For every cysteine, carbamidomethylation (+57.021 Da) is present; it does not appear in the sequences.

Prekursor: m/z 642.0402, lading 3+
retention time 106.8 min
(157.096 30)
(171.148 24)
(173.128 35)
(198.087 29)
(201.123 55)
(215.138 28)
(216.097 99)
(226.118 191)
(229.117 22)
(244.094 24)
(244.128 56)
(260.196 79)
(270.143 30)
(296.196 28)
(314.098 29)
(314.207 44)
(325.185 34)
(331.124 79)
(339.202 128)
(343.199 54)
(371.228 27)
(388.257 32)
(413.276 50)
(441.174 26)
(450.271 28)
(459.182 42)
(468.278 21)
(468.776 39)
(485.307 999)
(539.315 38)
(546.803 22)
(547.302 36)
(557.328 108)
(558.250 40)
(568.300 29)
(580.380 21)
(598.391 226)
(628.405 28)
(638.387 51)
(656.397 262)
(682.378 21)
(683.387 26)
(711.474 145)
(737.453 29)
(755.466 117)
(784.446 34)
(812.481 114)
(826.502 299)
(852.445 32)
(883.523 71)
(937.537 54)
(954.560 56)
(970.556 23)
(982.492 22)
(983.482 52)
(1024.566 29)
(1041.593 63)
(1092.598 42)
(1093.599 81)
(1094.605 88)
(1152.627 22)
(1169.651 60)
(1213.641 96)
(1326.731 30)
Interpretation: DKVTLVVGASQDIIPQLK (confident, 99%)
Modified residues: none; Calculated mass: 1923.1041 Da; Intensity explained: 85%; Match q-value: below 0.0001; Protein: Catechol O-methyltransferase (COMT, P21964); Neutral mass: 1923.099 Da; Residues whose order the peaks leave open: D1-K2, T4-L5, L17-K18
Peak annotations:
157.10  VG internal
173.13  VT-CO internal
198.09  SQ-H2O internal
201.12  VT internal
215.14  TL internal
216.10  SQ internal
226.12  b2-H2O
229.12  DI internal
244.09  QD internal
244.13  b2
260.20  y2
296.20  VTL-H2O internal
314.21  VTL internal
325.19  b3-H2O
331.12  SQD internal
339.20  IPQ internal
343.20  b3
371.23  y3-NH3
388.26  y3
413.28  VTLV internal
468.28  y4-NH3
468.78  y8-H2O²⁺
485.31  y4
539.32  b5-H2O
557.33  b5
598.39  y5
628.41  a6
638.39  b6-H2O
656.40  b6
711.47  y6
737.45  b7-H2O
755.47  b7
812.48  b8
826.50  y7
883.52  b9
937.54  y8-NH3
954.56  y8
970.56  b10
1024.57  y9-NH3
1041.59  y9
1152.63  y11-NH3
1169.65  y11
1213.64  b12
1326.73  b13

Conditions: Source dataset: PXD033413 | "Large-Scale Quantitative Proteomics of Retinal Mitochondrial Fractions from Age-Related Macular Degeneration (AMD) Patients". Species: Homo sapiens. The sample: material: retinal pigment epithelium, organelle-enriched fraction; clinical group: early AMD (Minnesota Grading System stage 2). The proteins were cleaved with trypsin. Instrument | Orbitrap Fusion Lumos.